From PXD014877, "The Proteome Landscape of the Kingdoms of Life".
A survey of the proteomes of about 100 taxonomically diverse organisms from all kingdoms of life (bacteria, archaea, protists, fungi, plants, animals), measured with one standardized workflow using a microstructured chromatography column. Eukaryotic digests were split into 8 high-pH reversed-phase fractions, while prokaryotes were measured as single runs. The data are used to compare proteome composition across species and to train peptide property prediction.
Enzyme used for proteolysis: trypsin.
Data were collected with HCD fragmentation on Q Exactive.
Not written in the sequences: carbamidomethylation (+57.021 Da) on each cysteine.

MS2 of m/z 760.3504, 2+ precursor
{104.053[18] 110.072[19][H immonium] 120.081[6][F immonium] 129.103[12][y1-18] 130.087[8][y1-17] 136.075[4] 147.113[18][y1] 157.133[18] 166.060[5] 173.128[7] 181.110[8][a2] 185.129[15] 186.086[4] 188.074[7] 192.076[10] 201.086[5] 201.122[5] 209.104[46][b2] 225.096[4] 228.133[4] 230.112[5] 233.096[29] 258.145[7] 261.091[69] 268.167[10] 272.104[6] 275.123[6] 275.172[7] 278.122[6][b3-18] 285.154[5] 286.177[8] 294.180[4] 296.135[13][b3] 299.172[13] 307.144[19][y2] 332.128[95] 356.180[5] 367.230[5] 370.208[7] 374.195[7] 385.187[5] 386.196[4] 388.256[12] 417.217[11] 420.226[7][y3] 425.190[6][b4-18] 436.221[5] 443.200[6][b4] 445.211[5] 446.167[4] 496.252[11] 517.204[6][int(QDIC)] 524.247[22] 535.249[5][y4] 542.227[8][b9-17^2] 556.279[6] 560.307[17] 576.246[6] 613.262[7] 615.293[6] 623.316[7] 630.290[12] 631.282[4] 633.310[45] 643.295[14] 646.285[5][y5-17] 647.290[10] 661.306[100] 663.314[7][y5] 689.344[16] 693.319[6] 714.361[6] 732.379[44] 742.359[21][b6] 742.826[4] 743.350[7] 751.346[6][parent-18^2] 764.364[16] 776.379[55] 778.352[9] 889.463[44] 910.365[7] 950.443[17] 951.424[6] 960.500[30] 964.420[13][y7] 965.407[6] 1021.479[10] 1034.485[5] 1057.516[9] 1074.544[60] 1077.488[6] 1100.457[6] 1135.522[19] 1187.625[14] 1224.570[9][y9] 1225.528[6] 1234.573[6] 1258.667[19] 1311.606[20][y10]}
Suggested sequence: AHSFIWDQDICK (high)
Formula: C68H98N18O20S | Intensity explained: 19% | Cleavages seen: 10 of 11 | Source protein: POP1 homolog, ribonuclease P/MRP subunit (POP1, A0A8V0YEA9) | Location: 539-550 | Organism: Gallus gallus | Observed mass: 1518.686 Da | Residues whose order the peaks leave open: A1-H2